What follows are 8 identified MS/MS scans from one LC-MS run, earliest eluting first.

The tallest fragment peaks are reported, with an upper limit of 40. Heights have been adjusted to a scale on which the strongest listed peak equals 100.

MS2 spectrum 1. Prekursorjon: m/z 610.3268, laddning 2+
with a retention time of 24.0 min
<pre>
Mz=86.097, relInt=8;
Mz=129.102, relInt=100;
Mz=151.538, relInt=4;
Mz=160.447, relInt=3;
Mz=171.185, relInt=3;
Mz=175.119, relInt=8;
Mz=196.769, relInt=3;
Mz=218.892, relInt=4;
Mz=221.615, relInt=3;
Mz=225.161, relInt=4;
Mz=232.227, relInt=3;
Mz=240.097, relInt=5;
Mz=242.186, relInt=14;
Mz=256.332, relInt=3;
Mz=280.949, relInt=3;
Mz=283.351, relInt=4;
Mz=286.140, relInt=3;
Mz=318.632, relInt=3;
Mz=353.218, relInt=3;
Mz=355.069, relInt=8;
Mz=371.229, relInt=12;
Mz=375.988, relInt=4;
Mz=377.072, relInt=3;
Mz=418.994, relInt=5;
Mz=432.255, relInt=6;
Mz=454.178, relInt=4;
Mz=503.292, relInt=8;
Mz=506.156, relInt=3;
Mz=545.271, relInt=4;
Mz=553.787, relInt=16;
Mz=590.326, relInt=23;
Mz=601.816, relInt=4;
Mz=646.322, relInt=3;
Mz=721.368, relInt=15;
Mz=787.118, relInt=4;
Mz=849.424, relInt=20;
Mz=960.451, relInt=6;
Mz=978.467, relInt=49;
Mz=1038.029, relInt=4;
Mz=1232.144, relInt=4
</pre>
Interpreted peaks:
- y1, 175.12
- y4, 432.26
- y5, 503.29
- y6, 590.33
- y7, 721.37
- y8, 849.42
- y9, 978.47
- y10^2+, 553.79
- b2, 242.19
- b3, 371.23
- y9-H2O, 960.45
- y10-NH3^2+, 545.27
- b2-NH3, 225.16
- b3-H2O, 353.22
- precursor-NH3^2+, 601.82
- imm(L/I), 86.10
Interpretation: LKEQMSAGSLR
Conf.: 99%
Could also be: none

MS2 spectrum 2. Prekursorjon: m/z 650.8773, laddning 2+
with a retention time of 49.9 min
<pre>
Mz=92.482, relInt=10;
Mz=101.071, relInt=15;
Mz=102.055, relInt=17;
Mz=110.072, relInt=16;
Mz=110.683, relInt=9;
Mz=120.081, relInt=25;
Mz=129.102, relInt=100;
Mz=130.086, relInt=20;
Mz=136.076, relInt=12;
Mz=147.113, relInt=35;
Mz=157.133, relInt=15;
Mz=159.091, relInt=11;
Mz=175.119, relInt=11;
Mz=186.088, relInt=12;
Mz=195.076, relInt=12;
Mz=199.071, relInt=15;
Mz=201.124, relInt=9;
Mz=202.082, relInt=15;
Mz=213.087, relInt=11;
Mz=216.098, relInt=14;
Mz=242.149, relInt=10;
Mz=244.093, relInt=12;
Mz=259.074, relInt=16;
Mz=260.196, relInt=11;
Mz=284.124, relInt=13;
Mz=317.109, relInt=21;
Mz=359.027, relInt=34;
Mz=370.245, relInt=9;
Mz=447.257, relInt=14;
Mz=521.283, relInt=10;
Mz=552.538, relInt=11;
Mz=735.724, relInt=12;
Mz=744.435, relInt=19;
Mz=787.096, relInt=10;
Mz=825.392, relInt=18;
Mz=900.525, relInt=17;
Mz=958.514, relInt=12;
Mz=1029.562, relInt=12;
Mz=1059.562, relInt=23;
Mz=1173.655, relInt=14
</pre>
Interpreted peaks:
- y1, 147.11
- y4, 447.26
- y9, 1059.56
- b3, 370.25
- y1-H2O, 129.10
- y1-NH3, 130.09
- y9-H2O^2+, 521.28
- imm(Q), 101.07
- imm(E), 102.06
Interpretation: KLQEEILNSVK
Conf.: 90%
Could also be: none

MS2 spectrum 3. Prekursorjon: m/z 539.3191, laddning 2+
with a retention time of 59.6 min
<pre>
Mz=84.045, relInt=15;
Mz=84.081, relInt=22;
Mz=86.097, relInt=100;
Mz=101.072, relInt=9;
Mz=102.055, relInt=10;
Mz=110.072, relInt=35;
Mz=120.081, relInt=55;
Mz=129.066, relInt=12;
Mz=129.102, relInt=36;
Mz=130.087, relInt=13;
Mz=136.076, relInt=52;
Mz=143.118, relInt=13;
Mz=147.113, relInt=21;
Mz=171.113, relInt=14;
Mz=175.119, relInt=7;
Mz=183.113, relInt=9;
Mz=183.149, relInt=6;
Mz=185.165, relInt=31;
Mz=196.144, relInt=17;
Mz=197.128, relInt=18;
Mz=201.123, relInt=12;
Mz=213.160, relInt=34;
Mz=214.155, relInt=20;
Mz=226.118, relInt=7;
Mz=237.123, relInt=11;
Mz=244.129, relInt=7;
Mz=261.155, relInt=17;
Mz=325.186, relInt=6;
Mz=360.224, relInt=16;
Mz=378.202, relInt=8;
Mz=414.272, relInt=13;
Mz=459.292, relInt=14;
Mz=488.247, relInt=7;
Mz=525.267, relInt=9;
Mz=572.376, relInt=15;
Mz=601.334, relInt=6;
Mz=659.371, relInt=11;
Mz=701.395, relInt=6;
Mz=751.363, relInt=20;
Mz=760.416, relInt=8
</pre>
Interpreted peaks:
- y1, 147.11
- y2, 261.16
- y3, 360.22
- y4, 459.29
- y5, 572.38
- y1-H2O, 129.10
- y1-NH3, 130.09
- y2-NH3, 244.13
- b3-H2O, 325.19
- b4-H2O, 488.25
- b5-H2O, 601.33
- a1, 101.07
- a2, 214.16
- int LV-CO, 185.17
- int LV, 213.16
- int ITY, 378.20
- imm(Q-NH3), 84.05
- imm(K-NH3), 84.08
- imm(L/I), 86.10
- imm(Y), 136.08
Interpretation: QITYLVVNK
Conf.: 99%
Could also be: none

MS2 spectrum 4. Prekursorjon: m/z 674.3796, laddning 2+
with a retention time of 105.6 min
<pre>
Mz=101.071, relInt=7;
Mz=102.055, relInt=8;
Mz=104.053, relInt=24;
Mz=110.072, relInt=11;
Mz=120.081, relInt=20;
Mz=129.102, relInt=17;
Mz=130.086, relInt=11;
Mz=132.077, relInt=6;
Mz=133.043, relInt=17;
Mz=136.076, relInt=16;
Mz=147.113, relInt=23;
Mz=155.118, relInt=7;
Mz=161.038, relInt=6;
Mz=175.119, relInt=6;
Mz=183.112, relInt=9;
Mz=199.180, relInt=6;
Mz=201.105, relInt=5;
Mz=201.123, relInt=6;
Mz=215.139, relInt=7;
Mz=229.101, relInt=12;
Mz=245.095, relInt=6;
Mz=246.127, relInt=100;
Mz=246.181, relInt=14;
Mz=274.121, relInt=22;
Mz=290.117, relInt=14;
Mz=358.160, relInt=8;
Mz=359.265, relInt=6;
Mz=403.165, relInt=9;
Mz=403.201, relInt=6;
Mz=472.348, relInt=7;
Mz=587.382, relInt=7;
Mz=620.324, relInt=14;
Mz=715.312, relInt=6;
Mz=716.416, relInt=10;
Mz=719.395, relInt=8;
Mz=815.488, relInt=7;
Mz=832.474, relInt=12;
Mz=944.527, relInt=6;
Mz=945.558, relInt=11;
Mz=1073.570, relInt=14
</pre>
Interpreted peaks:
- y1, 147.11
- y6, 620.32
- y7, 719.40
- y8, 832.47
- y9, 945.56
- b3, 290.12
- b4, 403.20
- y1-H2O, 129.10
- y1-NH3, 130.09
- imm(E), 102.06
- imm(M), 104.05
Interpretation: TGMILLVGEVTSK
Conf.: 99%
Could also be: none
Probable second peptide in the scan: C(+57.02)LEEVEDLIVK/2 at m/z 673.85, with y2 246.18, b2 274.12, y3 359.27, b3 403.17, y4 472.35, y6 716.42, y7 815.49, y8 944.53, y9 1073.57

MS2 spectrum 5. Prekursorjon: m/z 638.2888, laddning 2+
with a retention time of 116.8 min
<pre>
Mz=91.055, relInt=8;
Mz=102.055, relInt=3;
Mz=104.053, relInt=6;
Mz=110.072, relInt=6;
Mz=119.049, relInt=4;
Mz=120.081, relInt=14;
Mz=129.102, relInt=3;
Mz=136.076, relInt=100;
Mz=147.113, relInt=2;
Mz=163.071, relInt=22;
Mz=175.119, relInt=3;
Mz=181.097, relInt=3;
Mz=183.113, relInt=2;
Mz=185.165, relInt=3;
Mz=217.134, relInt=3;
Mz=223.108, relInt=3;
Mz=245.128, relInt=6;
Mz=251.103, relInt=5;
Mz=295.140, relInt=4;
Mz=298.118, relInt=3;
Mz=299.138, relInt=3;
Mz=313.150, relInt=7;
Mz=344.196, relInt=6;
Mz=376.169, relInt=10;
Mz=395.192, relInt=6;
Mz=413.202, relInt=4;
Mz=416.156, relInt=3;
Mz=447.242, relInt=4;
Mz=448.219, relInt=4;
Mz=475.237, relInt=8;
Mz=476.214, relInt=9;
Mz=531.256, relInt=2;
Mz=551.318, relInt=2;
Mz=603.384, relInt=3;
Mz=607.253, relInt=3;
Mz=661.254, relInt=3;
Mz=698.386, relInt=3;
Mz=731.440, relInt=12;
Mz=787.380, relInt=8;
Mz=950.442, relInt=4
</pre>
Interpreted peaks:
- y2, 163.07
- b3, 376.17
- b4, 475.24
- b7, 787.38
- b8, 950.44
- a4, 447.24
- int PF-CO, 217.13
- int YS-CO, 223.11
- int PF, 245.13
- int YS, 251.10
- int PTN-H2O, 295.14
- int PTN, 313.15
- int PFV, 344.20
- int PTNY, 476.21
- imm(M), 104.05
- imm(F), 120.08
- imm(Y), 136.08
Interpretation: MPFVPTNYYSG
Conf.: 99%
Could also be: none

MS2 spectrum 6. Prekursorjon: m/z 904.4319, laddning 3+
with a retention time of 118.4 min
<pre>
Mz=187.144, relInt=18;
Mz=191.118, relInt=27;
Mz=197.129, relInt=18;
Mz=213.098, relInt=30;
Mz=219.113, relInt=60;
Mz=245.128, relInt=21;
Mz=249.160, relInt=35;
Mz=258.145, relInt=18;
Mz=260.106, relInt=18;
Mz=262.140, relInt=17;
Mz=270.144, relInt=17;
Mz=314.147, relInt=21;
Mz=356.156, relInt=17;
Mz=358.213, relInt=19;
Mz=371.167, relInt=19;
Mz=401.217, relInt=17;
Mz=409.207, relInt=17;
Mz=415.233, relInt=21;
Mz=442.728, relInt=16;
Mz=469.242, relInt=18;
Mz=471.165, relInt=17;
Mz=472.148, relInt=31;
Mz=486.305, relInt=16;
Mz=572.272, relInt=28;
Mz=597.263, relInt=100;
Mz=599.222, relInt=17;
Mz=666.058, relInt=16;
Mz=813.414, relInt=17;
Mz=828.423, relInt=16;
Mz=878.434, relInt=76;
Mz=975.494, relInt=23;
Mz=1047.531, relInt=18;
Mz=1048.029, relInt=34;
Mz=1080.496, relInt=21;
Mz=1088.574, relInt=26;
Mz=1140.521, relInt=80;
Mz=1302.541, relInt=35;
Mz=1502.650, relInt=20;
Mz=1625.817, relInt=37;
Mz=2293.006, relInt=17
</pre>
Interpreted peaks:
- y2, 213.10
- y3, 314.15
- y4, 371.17
- y6, 597.26
- y9, 878.43
- y11, 1080.50
- b2, 219.11
- b4-H2O, 415.23
- a2, 191.12
Interpretation: FAITVSFTC(+57.02)DPAHAISDPALPEGTHG
Conf.: 90%
Could also be: none

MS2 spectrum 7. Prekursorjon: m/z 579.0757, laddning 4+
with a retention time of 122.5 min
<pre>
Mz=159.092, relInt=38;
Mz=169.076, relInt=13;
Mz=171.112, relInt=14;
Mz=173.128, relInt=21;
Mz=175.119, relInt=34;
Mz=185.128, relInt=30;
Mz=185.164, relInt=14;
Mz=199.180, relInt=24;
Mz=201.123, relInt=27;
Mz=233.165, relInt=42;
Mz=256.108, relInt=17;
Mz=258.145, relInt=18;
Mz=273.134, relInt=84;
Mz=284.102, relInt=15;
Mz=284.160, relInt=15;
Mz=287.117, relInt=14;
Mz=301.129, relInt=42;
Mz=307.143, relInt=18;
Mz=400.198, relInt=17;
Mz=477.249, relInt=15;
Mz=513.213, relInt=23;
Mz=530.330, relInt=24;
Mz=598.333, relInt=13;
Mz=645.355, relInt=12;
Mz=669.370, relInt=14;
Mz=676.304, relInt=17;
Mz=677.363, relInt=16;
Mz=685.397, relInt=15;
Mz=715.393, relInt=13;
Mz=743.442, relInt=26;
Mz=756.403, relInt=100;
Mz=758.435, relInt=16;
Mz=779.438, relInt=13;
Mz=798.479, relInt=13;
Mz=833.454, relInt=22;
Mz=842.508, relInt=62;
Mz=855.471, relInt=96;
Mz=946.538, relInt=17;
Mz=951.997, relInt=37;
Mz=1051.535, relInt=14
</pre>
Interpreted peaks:
- y1, 175.12
- y11^2+, 715.39
- y12^2+, 779.44
- y15^2+, 952.00
- b2, 185.13
- b11-H2O^2+, 598.33
- imm(W), 159.09
Interpretation: LAILSEEKESLLELWEVRR
Conf.: 90%
Could also be: none
Probable second peptide in the scan: NWVSAFLYR/2 at m/z 578.30, with b2 301.13, b3 400.20, y5 669.37, y6 756.40, y7 855.47

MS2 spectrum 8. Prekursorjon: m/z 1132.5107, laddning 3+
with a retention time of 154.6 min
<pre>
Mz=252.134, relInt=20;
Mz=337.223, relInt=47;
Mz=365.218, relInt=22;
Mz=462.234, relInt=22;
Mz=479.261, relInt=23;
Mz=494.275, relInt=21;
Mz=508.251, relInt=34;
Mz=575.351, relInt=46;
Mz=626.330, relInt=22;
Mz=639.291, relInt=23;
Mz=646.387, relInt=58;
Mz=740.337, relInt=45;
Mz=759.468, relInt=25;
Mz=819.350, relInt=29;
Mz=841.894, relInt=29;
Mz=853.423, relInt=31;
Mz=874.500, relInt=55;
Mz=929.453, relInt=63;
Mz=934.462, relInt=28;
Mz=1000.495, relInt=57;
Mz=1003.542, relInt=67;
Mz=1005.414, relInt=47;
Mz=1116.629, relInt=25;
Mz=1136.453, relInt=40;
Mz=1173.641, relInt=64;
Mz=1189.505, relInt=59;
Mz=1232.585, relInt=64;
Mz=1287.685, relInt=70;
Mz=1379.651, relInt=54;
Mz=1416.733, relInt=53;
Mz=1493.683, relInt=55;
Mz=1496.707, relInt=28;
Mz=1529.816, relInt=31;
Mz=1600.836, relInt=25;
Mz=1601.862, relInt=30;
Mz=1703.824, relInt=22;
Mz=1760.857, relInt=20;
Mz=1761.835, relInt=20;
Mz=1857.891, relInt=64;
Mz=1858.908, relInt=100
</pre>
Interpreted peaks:
- y4, 508.25
- y5, 639.29
- y6, 740.34
- y7, 853.42
- y8, 1000.50
- y10, 1232.59
- y11, 1379.65
- y12, 1493.68
- y14, 1703.82
- y15, 1760.86
- y16, 1857.89
- y16^2+, 929.45
- b7, 819.35
- b9, 1005.41
- b10, 1136.45
- int PGP, 252.13
- int PGPI, 365.22
- int PGPIN, 479.26
- int PGPINF, 626.33
- y16 iso1, 1858.91
Interpretation: NPSDEYLEGMMAEAPGPINFTMFLTMFGER
Conf.: 90%
Could also be: none

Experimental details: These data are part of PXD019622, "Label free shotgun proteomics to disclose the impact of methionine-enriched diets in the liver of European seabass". This sample is of Dicentrarchus labrax origin. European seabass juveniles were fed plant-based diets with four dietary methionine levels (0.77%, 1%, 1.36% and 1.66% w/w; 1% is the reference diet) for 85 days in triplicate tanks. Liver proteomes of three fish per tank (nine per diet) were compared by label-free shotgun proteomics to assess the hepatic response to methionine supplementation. Conditions of this sample: material: liver; time: 85 days of feeding. Cleaved with trypsin. The experiment used Q Exactive as its mass spectrometer.